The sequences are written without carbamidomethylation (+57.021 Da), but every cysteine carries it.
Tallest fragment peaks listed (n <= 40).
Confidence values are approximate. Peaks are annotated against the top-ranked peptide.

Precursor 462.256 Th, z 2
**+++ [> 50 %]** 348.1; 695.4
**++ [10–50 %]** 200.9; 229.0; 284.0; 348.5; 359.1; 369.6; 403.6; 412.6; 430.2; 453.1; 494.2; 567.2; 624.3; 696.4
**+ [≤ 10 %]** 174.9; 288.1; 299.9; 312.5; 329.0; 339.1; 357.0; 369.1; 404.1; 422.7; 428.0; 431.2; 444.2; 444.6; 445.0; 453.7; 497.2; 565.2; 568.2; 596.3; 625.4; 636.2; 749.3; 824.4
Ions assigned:
174.9: y1+
288.1: y2+
359.1: y3+
430.2: y4+
567.2: y5+
284.0: y5++
624.3: y6+
312.5: y6++
695.4: y7+
348.1: y7++
824.4: y8+
412.6: y8++
229.0: b2+
299.9: b3+
357.0: b4+
494.2: b5+
565.2: b6+
636.2: b7+
749.3: b8+
403.6: y8-H2O++
339.1: b4-H2O+
200.9: a2+
329.0: a4+
453.1: p-H2O++
431.2: y4+ isotope
568.2: y5+ isotope
625.4: y6+ isotope
696.4: y7+ isotope
Leading candidate: VEAGHAAIR
Confidence: 99%
Not ruled out: nothing close
Explained intensity: 80%; Backbone bonds with an ion: 8 of 8; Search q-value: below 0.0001; Neutral mass: 922.497 Da

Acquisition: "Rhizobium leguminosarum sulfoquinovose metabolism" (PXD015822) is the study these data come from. Sample origin: Rhizobium cf. leguminosarum. Sample conditions: material: whole cell lysate; treatment: sulfoquinovose. Proteins were proteolysed with trypsin. Fragmentation: CID; instrument: LTQ Orbitrap Elite. Fragment m/z values are accurate only to about 0.5.